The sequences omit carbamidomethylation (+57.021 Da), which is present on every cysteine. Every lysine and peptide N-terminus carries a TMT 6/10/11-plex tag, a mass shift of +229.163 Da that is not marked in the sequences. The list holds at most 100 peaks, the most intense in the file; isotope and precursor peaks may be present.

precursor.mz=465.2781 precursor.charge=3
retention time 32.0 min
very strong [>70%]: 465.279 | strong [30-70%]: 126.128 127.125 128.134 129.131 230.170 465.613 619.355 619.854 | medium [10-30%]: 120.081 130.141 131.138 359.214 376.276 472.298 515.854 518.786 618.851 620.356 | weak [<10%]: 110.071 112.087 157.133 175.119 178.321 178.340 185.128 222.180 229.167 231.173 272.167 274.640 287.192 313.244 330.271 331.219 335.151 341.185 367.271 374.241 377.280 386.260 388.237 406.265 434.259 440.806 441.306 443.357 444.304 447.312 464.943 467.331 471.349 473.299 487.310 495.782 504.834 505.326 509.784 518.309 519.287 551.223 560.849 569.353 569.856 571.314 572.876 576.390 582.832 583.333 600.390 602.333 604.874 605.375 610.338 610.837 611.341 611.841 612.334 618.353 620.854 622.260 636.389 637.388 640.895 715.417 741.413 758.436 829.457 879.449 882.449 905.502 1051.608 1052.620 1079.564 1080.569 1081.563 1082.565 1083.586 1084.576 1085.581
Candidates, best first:
#1 EIFRNEK - secure, 99%
Elemental formula: C57[13C]8H106N14[15N]2O17; Calculated monoisotopic mass: 1392.8131 Da; Precursor mass error: -0.4 ppm; Share of listed intensity explained: 53%; Protein's organism: Homo sapiens; Measured neutral mass: 1392.812 Da; Order not fixed by the main ion series: F3-R4, N5-E6
Marked peaks: y1 = 376.276, y6++ = 518.309, b1 = 359.214, b2 = 472.298, b4++ = 388.237, b6++ = 509.784, y2-H2O = 487.310, y3-NH3 = 602.333, y5-NH3 = 905.502, b4-NH3 = 758.436, a1 = 331.219, a2 = 444.304, p+++ = 465.279, imm R-NH3 = 112.087, imm F = 120.081, cleaved tag = 230.170, tag reporter = 126.128, tag reporter = 127.125, tag reporter = 128.134, tag reporter = 129.131, tag reporter = 130.141, tag reporter = 131.138, cleaved tag isotope = 231.173, y1 isotope = 377.280, p+++ isotope = 465.613, b2 isotope = 473.299

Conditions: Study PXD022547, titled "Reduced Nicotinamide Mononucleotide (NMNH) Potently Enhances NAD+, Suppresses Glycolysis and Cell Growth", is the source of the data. Species sampled: Homo sapiens. Protease: trypsin. Peptides were fragmented with HCD and the spectra were recorded on Orbitrap Fusion Lumos.